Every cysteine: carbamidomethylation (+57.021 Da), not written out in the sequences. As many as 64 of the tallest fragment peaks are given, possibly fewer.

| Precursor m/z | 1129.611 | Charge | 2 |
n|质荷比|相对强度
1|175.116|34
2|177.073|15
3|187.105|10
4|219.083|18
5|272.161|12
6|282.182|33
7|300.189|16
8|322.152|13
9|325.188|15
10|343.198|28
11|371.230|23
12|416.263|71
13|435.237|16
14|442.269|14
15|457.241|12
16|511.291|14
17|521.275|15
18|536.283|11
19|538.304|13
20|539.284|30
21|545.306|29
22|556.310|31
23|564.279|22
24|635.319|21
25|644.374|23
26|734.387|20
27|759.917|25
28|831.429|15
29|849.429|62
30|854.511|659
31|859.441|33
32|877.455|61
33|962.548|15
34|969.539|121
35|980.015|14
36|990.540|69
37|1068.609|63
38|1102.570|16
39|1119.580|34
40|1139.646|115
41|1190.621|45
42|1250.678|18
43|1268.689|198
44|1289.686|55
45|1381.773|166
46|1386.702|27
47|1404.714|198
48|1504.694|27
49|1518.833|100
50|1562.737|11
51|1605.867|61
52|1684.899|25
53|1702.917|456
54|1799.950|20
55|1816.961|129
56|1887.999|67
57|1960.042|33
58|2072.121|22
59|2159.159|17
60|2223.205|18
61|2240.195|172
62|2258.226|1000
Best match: VSLAANPSHLEAVDPIVEGIAR, firm
Mods: none; Formula: C99H164N28O32; Calculated monoisotopic mass: 2257.2066 Da; Matched intensity: 89%; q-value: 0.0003; Organism: Streptomyces rimosus; Neutral mass: 2257.207 Da; Order taken from the database: P15-I16, G19-R22
Matched peaks:
m/z 272.16: int SLA
m/z 282.18: b3-H2O
m/z 300.19: b3
m/z 322.15: int PSH
m/z 343.20: int SLAA
m/z 371.23: b4
m/z 416.26: y4
m/z 435.24: int PSHL
m/z 442.27: b5
m/z 538.30: b6-H2O
m/z 539.28: b6-NH3
m/z 545.31: y5
m/z 556.31: b6
m/z 564.28: int PSHLE
m/z 635.32: int PSHLEA
m/z 644.37: y6
m/z 759.92: y14^2
m/z 854.51: y8
m/z 859.44: b9-H2O
m/z 877.46: b9
m/z 962.55: a10
m/z 969.54: y9
m/z 980.02: y19^2
m/z 990.54: b10
m/z 1068.61: y10
m/z 1119.58: b11
m/z 1139.65: y11
m/z 1190.62: b12
m/z 1250.68: y12-H2O
m/z 1268.69: y12
m/z 1289.69: b13
m/z 1381.77: y13
m/z 1386.70: b14-H2O
m/z 1404.71: b14
m/z 1518.83: y14
m/z 1605.87: y15
m/z 1684.90: y16-H2O
m/z 1702.92: y16
m/z 1816.96: y17
m/z 1888.00: y18
m/z 2072.12: y20
m/z 2159.16: y21
m/z 2258.23: parent

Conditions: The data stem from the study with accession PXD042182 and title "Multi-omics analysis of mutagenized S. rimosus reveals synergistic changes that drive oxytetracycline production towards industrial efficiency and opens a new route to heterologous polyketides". Organism of origin: Streptomyces rimosus subsp. rimosus. Sample details: material: cells. The protease used was trypsin. The mass spectrometer was Q Exactive HF. Fragment m/z values are singly charged equivalents where a charge could be assigned, and as recorded otherwise.